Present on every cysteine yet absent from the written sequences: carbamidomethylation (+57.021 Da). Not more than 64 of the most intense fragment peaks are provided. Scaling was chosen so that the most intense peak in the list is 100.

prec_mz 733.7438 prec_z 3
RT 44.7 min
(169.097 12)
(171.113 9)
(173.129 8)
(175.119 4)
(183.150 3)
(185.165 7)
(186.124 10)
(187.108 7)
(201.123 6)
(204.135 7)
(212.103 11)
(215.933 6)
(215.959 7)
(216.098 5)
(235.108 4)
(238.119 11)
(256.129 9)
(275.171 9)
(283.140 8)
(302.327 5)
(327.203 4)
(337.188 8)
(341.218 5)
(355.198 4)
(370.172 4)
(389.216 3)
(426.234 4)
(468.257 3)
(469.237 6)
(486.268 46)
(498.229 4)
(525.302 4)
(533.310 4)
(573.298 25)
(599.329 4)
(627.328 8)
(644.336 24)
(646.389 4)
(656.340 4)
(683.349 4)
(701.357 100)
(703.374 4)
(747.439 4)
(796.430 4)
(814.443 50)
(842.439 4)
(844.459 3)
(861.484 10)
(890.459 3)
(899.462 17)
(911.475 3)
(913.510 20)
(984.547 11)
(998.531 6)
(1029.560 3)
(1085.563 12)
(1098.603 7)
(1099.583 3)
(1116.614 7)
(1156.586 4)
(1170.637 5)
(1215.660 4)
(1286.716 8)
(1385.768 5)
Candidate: GKLSFLTNPASVAVIGASPNAGK
How sure: almost certain
Modifications: none; Theoretical neutral mass: 2198.2059 Da; Matched intensity: 81%; Backbone bonds with an ion: 17 of 22; Order not shown by the fragments: G1-K2, L3-F5, P9-A10, G22-K23
Peak annotations: 701.357 = y8, 814.443 = y9, 486.268 = y5, 573.298 = y6, 644.336 = y7, 913.510 = y10, 169.097 = b2-NH3, 984.547 = y11, 212.103 = internal NP, 238.119 = internal PAS-H2O, 186.124 = b2, 861.484 = b8, 171.113 = internal VA, 256.129 = internal PAS, 275.171 = y3, 1286.716 = b13, 283.140 = internal NPA, 173.129 = internal LS-CO, 187.108 = y2-NH3, 1098.603 = b11-H2O, 1116.614 = b11, 204.135 = y2, 201.123 = internal LS, 469.237 = y5-NH3, 341.218 = internal AVIG, 216.098 = internal TN, 1385.768 = b14, 1170.637 = y13, 426.234 = internal LTNP, 599.329 = b12-H2O^2, 646.389 = b6, 235.108 = internal SF, 533.310 = b5, 683.349 = y8-H2O, 355.198 = internal PASV, 370.172 = internal NPAS, 796.430 = y9-H2O, 1215.660 = b12, 747.439 = b7, 525.302 = internal PASVAV, 1099.583 = b11-NH3, 1029.560 = b10, 389.216 = y4, 844.459 = b8-NH3

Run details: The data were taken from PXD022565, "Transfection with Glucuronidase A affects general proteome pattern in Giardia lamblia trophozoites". Origin (species): Giardia duodenalis assemblage B. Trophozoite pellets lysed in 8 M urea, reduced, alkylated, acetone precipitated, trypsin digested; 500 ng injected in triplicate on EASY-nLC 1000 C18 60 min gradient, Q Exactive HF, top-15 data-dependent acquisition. Experimental condition: strain: WBC6; material: trophozoites; genotype: wild type (untransfected); medium: modified TYI-S-33. Protease for the digest: trypsin. Tandem mass spectra were obtained on Q Exactive HF by means of HCD fragmentation.